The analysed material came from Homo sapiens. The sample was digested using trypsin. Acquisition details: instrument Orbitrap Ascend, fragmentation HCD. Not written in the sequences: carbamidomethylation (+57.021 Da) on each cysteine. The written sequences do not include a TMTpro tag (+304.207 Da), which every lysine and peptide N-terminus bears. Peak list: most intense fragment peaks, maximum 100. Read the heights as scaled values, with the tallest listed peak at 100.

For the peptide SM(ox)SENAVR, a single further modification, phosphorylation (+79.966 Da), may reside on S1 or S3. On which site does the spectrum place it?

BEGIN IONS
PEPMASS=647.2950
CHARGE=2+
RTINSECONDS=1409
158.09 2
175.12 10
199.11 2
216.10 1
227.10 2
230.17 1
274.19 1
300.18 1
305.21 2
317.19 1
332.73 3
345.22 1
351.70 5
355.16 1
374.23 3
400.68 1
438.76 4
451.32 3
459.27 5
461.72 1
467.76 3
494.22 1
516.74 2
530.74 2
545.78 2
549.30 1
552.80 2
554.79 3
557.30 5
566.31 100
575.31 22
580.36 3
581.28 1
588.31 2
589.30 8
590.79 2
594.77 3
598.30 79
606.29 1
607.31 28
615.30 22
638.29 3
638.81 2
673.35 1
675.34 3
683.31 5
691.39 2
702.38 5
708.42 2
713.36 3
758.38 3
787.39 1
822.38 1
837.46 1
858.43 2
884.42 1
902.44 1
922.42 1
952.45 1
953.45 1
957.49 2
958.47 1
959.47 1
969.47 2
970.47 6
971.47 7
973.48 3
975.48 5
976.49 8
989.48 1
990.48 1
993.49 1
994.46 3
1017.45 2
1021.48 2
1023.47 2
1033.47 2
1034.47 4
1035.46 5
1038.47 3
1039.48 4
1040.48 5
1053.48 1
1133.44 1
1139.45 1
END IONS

The signal assigned to y6 at 675.34 and y7 at 822.38 is compatible with S1 and not with S3. With the modification at S1, the peptide reads S(ph)M(ox)SENAVR.

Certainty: high, 99%
Ion assignments: 158.09 y1-NH3, 175.12 y1, 274.19 y2, 305.21 cleaved tag, 345.22 y3, 459.27 y4, 588.31 y5, 598.30 precursor-H3PO4++, 615.30 precursor-CH4SO++, 638.29 precursor-H2O++, 675.34 y6, 758.38 y7-CH4SO, 822.38 y7, 922.42 b6-H3PO4